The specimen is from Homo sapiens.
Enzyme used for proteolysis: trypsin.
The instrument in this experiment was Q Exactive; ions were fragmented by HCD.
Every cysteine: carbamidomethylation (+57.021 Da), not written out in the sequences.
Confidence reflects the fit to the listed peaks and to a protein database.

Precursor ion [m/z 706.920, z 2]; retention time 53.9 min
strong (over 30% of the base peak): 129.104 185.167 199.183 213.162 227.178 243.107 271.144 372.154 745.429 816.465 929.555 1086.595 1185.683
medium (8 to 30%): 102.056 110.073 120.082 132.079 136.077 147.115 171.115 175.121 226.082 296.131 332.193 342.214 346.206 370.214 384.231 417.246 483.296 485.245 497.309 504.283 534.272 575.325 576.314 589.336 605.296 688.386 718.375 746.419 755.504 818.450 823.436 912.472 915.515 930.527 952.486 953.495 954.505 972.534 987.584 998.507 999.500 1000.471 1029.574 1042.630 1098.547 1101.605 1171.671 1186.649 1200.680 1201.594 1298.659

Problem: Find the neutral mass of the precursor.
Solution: 1411.825 Da [(m/z − 1.00728) × 2].

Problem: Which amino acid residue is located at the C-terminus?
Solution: Lysine (K).

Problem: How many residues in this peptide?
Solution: Residue count: 14.

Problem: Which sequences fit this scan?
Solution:
1. VIVNGLVLASDGQK, secure

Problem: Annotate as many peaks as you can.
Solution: 185.167 (a2), 213.162 (b2), 129.104 (y1-H2O), 147.115 (y1), 718.375 (y7), 1200.680 (y12), 1101.605 (y11), 605.296 (y6), 930.527 (y9), 483.296 (b5), 332.193 (y3)

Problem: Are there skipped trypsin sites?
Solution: No, none.

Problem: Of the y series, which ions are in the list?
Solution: y1, y3, y6, y7, y9, y11 and y12.